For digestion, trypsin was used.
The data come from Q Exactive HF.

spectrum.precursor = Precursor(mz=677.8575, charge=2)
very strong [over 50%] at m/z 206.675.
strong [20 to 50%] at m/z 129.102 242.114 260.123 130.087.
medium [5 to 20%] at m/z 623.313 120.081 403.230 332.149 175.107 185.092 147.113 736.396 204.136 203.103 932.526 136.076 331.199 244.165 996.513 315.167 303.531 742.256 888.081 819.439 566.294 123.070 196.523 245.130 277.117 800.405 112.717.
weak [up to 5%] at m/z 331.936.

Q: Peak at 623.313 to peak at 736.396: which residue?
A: Observed 113.083, residue mass 113.084, matched to leucine or isoleucine (L/I).

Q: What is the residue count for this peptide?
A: Number of residues: 13.

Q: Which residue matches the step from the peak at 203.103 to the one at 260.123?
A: The match is glycine (G): gap 57.020, residue mass 57.021.

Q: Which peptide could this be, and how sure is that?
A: TTGVLM(ox)LGYAQGK
Confidence: 0.99
Could also be: none

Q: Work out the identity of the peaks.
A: 129.10 (y1-H2O); 130.09 (y1-NH3); 136.08 (Imm-Y); 147.11 (y1); 175.11 (a2); 185.09 (b2-H2O); 203.10 (b2); 204.14 (y2); 242.11 (b3-H2O); 260.12 (b3); 315.17 (y3-NH3); 403.23 (y4); 566.29 (y5); 623.31 (y6); 736.40 (y7); 819.44 (y8-CH4SO); 996.51 (y9)

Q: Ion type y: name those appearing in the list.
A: y1, y2, y4, y5, y6, y7 and y9.

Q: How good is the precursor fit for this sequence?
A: We calculate m/z 677.8554, so the error is +3.1 ppm.

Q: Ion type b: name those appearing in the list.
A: b2 and b3.